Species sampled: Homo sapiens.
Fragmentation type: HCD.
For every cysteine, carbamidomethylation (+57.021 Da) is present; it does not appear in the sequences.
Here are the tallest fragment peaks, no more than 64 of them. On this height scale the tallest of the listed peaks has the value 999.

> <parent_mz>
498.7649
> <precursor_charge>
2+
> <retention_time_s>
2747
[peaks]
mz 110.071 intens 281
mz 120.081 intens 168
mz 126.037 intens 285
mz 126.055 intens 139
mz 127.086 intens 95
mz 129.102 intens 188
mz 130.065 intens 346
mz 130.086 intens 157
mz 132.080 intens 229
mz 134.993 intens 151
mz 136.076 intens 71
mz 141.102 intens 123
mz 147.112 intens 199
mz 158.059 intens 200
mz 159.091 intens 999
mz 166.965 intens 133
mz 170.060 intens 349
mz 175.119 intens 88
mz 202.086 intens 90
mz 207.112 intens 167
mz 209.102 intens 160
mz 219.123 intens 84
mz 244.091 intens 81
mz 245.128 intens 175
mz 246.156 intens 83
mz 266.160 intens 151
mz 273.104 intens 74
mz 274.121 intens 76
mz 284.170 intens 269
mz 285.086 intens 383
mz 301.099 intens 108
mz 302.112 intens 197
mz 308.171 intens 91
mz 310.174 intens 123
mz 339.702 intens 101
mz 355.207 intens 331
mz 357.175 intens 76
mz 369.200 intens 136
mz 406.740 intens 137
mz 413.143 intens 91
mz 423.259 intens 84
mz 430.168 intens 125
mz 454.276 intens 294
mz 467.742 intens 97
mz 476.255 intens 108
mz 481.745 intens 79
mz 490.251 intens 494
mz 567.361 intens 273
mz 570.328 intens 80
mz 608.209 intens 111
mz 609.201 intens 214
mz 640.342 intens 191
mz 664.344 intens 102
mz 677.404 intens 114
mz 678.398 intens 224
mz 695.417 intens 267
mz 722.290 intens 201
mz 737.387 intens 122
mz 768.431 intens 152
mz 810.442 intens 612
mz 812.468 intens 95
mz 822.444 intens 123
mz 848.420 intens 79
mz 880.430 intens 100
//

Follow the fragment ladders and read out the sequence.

The uncharged mass of the precursor at m/z 498.7649 (2+) is 995.515 Da.

For the y series, read from the C-terminus and start from water plus a proton (19.018):
y1 147.112: +128.094 = K
y2 284.170: +137.058 = H
y3 355.207: +71.037 = A
y4 454.276: +99.069 = V
y5 567.361: +113.085 = L/I
y6 695.417: +128.056 = Q
y7 810.442: +115.025 = D
How far from the last y ion to MH+? 186.08 = W

The b ions, taken from the N-terminus, build up from a proton (1.007):
b2 302.112: +301.105 = perhaps D + W (order unknown)
b3 430.168: +128.056 = Q

Match = WDQLVAHK, mass (calc.) = 995.519 Da. The mass differences alone cannot distinguish L from I.

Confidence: secure, 99%
Assigned peaks: {"imm(H)": 110.071, "y1-H2O": 129.102, "y1-NH3": 130.086, "y1": 147.112, "imm(W)": 159.091, "internal AH": 209.102, "internal DQ": 244.091, "y2-H2O": 266.160, "a2": 274.121, "y2": 284.170, "b2": 302.112, "internal VAH": 308.171, "y6-NH3^2+": 339.702, "y3": 355.207, "internal DQL": 357.175, "b3-NH3": 413.143, "b3": 430.168, "y4": 454.276, "prec-NH3^2+": 490.251, "y5": 567.361, "y6": 695.417, "y7": 810.442}